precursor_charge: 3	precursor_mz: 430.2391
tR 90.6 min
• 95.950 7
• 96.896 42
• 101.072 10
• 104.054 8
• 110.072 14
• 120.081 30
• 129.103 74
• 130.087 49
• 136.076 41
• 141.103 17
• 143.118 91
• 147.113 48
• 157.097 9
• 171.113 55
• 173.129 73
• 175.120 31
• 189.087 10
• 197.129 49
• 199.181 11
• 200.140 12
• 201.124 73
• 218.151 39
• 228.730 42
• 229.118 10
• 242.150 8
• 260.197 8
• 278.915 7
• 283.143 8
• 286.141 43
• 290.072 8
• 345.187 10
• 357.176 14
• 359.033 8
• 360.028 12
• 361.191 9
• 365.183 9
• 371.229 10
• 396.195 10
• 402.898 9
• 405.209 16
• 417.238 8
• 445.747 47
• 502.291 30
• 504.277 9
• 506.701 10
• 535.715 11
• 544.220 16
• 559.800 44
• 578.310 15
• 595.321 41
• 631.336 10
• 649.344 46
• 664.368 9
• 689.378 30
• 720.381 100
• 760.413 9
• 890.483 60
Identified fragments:
129.103  y1-18
130.087  y1-17
143.118  a2
147.113  y1
171.113  b2
201.124  int DI-28
229.118  int DI
242.150  int GLA
286.141  b3
357.176  int ADIG
417.238  y7(2+)
445.747  y8(2+)
502.291  y9(2+)
559.800  y10(2+)
578.310  y4
595.321  y11(2+)
649.344  y5
720.381  y6
890.483  y8
Putative IDs:
#1 VADIGLAAW(+31.99)GRK	0.85
Modified residues: dioxidation on W9; Molecular formula: C57H93N17O17; Calculated mass: 1287.6935 Da; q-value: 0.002; Neutral mass: 1287.695 Da; Order not shown by the fragments: W9-R11

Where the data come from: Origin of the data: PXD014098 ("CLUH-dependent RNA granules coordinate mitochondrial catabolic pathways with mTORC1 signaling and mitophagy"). Sample: Mus musculus. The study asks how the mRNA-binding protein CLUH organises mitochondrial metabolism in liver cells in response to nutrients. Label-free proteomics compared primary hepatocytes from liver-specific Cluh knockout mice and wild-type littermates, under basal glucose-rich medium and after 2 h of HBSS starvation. Experimental condition: material: primary hepatocytes; genotype: liver-specific Cluh knockout. Proteolysis: trypsin. MS instrument: Q Exactive | fragmentation: HCD.